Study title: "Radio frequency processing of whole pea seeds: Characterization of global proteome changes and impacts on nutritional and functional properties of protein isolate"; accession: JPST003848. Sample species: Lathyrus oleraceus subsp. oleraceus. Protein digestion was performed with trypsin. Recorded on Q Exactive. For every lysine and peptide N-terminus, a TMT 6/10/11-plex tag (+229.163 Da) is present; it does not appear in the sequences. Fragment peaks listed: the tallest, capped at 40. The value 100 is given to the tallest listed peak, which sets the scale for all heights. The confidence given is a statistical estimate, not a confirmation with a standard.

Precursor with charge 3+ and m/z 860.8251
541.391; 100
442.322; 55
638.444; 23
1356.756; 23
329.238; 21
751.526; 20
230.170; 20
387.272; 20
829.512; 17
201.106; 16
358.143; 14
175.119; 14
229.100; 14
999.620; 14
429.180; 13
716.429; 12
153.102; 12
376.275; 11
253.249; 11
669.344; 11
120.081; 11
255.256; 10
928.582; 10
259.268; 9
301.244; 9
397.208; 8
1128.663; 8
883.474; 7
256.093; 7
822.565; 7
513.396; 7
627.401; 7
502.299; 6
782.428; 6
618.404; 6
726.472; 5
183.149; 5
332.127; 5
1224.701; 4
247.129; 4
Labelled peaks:
  175.119 y1
  201.106 internal-PM-CO
  229.100 internal-PM
  230.170 whole tag
  301.244 a1
  329.238 b1
  332.127 internal-MEA
  358.143 internal-EPM
  387.272 y3
  397.208 internal-PIAD
  429.180 internal-PMEA
  442.322 b2
  502.299 y4
  513.396 a3
  541.391 b3
  638.444 b4
  716.429 y6
  751.526 b5
  822.565 b6
  829.512 y7
  928.582 y8
  999.620 y9
  1128.663 y10
  1224.701 b10
  1356.756 y12
Call: VLVPIADGTEPMEAVITIDVLR
Match confidence: high, 99%
Formula: C113[13C]4H199N26[15N]O35S | Intensity explained: 79% | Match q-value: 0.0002 | Protein: Protein DJ-1 B (KIW84_056706, A0A9D4X3Y5) | Protein positions: 51-72 | Neutral mass: 2579.453 Da | Order taken from the database: D7-E10, P11-M12, T17-I18, V20-L21